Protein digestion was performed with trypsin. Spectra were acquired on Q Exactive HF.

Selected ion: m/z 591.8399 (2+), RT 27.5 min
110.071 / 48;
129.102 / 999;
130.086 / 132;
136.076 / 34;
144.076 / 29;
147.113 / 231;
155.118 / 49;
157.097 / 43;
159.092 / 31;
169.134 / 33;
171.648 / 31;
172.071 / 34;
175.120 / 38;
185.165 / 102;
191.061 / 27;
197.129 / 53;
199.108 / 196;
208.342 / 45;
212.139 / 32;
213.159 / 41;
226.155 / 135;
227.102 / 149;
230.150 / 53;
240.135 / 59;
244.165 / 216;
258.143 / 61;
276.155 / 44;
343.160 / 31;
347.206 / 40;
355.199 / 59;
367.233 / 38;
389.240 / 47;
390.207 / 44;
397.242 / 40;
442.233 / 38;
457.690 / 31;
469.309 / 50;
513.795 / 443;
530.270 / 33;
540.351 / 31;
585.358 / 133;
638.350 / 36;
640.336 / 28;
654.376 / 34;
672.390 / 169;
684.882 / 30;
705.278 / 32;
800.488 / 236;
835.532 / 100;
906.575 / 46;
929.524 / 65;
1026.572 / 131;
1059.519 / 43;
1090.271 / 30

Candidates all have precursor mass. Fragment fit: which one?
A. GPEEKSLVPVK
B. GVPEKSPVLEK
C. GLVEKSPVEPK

B
Number of matched b and y ions: 1 for A, 10 for B and 2 for C.

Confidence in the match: 99%
Peaks accounted for: {"129.102": "a2", "130.086": "y1-NH3", "147.113": "y1", "157.097": "b2", "169.134": "internal VP-CO", "185.165": "internal VL-CO", "197.129": "internal VP", "199.108": "internal PE-CO", "213.159": "internal VL", "226.155": "a3", "227.102": "internal PE", "258.143": "y2-H2O", "276.155": "y2", "355.199": "internal PEK", "389.240": "y3", "397.242": "internal SPVL", "442.233": "internal PEKS", "513.795": "y9 2+", "585.358": "y5", "638.350": "internal PEKSPV", "654.376": "y6-H2O", "672.390": "y6", "800.488": "y7", "929.524": "y8", "1026.572": "y9"}